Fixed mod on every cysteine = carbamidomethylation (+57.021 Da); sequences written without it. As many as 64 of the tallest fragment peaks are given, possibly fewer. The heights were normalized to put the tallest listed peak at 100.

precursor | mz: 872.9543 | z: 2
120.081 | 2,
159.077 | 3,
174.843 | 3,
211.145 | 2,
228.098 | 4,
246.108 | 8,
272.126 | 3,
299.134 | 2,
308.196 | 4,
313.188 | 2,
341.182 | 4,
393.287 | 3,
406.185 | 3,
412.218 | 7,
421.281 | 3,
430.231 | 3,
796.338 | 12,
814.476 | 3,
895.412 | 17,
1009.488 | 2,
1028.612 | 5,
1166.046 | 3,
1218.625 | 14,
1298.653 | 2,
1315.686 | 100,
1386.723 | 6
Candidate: SGTLAPPLIVGFGEACR - 0.90
Formula: C77H125N21O23S
Theoretical neutral mass: 1743.8978 Da
Explained intensity: 89%
Taxon: Verticillium dahliae
Precursor neutral mass: 1743.894 Da
Order not shown by the fragments: S1-T3, P7-I9, G11-E14, A15-R17
Fragment matches:
120.081 | 2 imm(F),
159.077 | 3 int GT,
174.843 | 3 ?,
211.145 | 2 int PL,
228.098 | 4 b(3)-H2O,
246.108 | 8 b(3),
272.126 | 3 ?,
299.134 | 2 ?,
308.196 | 4 int PPL,
313.188 | 2 ?,
341.182 | 4 b(4)-H2O,
393.287 | 3 ?,
406.185 | 3 y(3),
412.218 | 7 b(5)-H2O,
421.281 | 3 int PPLI,
430.231 | 3 b(5),
796.338 | 12 y(7),
814.476 | 3 ?,
895.412 | 17 y(8),
1009.488 | 2 ?,
1028.612 | 5 ?,
1166.046 | 3 ?,
1218.625 | 14 y(11),
1298.653 | 2 y(12)-NH3,
1315.686 | 100 y(12),
1386.723 | 6 y(13)

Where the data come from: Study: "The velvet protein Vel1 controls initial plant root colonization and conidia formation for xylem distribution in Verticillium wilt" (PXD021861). Organism(s): Verticillium dahliae JR2. The sample was digested using trypsin. The measurements were made on Q Exactive HF. Multiply charged fragments may be listed at their singly charged m/z, since the data were charge-deconvoluted.